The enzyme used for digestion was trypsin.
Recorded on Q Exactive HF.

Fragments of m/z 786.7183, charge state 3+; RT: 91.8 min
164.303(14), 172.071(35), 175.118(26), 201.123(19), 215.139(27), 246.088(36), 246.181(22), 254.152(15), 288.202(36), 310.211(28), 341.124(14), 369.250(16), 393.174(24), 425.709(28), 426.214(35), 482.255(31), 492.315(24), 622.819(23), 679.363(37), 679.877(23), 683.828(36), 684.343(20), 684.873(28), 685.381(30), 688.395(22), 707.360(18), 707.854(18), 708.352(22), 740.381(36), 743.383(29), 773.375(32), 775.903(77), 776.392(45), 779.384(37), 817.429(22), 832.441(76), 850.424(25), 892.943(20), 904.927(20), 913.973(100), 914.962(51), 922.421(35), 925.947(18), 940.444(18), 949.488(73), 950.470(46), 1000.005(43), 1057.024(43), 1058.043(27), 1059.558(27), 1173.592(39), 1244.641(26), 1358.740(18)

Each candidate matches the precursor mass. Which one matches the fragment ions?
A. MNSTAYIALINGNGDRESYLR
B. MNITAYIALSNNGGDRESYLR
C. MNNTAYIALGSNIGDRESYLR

(C)

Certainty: 0.99
Fragment assignments: 175.118 -> y1 +R | 288.202 -> y2 +L | 683.828 -> y12^2 | 740.381 -> y13^2 +L | 775.903 -> y14^2 +A | 832.441 -> y15^2 +I | 913.973 -> y16^2 +Y | 949.488 -> y17^2 +A | 1000.005 -> y18^2 +T | 1057.024 -> y19^2 +N | 246.088 -> b2 +MN